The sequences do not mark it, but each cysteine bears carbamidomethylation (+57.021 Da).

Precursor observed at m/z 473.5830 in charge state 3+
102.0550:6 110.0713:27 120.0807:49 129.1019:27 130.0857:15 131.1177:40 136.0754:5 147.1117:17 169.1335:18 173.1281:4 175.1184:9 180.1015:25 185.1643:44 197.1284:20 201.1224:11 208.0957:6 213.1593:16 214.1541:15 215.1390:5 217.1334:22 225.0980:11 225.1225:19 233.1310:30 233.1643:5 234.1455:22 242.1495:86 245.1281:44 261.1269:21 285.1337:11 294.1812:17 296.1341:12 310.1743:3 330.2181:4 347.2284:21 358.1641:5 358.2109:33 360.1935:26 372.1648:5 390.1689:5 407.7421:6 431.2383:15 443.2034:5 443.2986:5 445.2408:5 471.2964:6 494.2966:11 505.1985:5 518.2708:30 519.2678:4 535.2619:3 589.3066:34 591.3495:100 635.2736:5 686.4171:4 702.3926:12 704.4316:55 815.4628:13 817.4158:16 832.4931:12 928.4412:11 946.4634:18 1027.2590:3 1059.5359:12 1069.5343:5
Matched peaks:
ion	m/z
y1 +K	147.1117
y2 +F	294.1812
y3 +H	431.2383
y4 +S	518.2708
y5 +A	589.3066
y6 +L	702.3926
y7 +D	817.4158
y8 +E	946.4634
y9 +L	1059.5359
b2 +VI	213.1593
b3 +M[+15.9949]	360.1935
y1-H2O	129.1019
y1-NH3	130.0857
y8-H2O	928.4412
a2	185.1643
internal-ASH	296.1341
internal-SHF	372.1648
internal-M[+15.9949]LE	390.1689
internal-ASHF	443.2034
Imm-E	102.0550
Imm-H	110.0713
Imm-F	120.0807
Peptide call: VIM[+15.9949]LEDLASHFK 0.99
Modified residues: oxidation on M3 | Formula: C64H103N15O19S | Monoisotopic mass: 1417.7275 Da | Mass error: -0.3 ppm | Intensity explained: 36% | Bond coverage: 10 of 11 | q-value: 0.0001 | Protein's organism: Mytilus edulis

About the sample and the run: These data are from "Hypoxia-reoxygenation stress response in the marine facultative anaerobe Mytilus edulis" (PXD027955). Species of origin: Mytilus edulis. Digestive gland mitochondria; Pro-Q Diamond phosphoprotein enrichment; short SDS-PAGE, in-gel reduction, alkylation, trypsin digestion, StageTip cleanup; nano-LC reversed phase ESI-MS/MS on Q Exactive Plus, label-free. Sample conditions: material: digestive gland mitochondria; extract: phosphoprotein enrichment; treatment: hypoxia-reoxygenation (10 min anoxia, 15 min reoxygenation). Protein digestion was performed with trypsin.